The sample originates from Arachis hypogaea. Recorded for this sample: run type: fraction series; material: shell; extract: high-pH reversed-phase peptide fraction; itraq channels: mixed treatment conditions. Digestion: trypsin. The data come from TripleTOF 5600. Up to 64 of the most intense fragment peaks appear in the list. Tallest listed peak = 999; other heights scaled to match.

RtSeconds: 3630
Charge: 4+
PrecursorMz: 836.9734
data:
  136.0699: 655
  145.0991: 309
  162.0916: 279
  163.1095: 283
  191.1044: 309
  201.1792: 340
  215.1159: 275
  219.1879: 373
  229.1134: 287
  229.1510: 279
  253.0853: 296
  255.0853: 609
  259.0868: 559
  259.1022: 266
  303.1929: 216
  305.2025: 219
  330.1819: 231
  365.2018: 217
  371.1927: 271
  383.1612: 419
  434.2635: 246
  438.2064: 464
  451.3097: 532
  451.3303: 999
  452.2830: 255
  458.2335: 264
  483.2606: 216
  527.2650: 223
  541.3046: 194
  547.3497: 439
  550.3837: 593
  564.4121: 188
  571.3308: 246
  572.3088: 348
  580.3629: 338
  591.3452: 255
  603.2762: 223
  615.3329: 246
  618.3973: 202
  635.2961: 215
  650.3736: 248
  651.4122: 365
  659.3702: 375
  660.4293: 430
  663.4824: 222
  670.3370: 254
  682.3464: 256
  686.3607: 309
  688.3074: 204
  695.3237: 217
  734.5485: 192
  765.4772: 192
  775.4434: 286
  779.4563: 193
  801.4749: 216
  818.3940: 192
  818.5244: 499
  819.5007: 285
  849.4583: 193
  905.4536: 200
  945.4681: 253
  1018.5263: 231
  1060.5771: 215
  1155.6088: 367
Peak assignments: 451.31 is y1 +K[+304.2054] | 580.36 is y2 +E | 651.41 is y3 +A | 779.46 is y4 +Q | 1155.61 is y8 | 434.26 is b1 +[+304.2054]-E | 547.35 is b2 +I | 660.43 is b3 +L
Peptide: [+304.2054]-EILGTPTETAILEFGLSLGGDFQAEK[+304.2054]
Confidence: probable, 90%
Mods: an iTRAQ 8-plex tag on the N-terminus and an iTRAQ 8-plex tag on K26
Theoretical neutral mass: 3343.8013 Da
Mass error: +18.9 ppm
Explained intensity: 15%
Backbone bonds with an ion: 8 of 25
From protein: Calcium-transporting ATPase (Ahy_Scaffold1g106997, A0A444WU16)
Residues: 522-547
Protein's organism: Arachis hypogaea
Precursor neutral mass: 3343.864 Da